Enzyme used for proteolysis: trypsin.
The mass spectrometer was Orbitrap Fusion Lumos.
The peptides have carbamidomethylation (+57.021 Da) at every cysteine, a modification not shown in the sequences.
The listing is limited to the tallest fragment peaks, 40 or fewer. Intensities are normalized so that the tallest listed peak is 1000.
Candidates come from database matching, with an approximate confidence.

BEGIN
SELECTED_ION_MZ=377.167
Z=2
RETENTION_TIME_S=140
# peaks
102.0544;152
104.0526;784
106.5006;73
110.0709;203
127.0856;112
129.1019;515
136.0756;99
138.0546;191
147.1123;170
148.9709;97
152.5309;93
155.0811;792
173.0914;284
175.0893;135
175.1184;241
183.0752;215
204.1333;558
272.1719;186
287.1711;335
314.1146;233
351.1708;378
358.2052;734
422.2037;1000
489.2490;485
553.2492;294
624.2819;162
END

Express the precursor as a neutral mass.
The neutral mass is 752.319 Da, from (m/z − 1.00728) × 2.

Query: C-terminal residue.
Lysine, K.

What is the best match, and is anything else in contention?
EAMAM[+15.9949]GK, 0.99

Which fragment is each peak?
| m/z | ion |
|---|---|
| 422.20 | y4 |
| 104.05 | immonium M |
| 358.21 | y4-CH4SO |
| 204.13 | y2 |
| 129.10 | y1-H2O |
| 489.25 | y5-CH4SO |
| 351.17 | y3 |
| 287.17 | y3-CH4SO |
| 553.25 | y5 |
| 173.09 | a2 |
| 314.11 | b3-H2O |
| 183.08 | b2-H2O |
| 147.11 | y1 |
| 624.28 | y6 |
| 102.05 | a1 |

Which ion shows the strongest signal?
m/z 422.2037, ion y4, the last 4 residues (AMGK), charge 1+.

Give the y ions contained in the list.
y1, y2, y3, y4, y5 and y6.

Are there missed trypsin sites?
No missed cleavages.

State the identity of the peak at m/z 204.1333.
Ion y2 is the peak at m/z 204.1333: the last 2 residues (GK), charge 1+.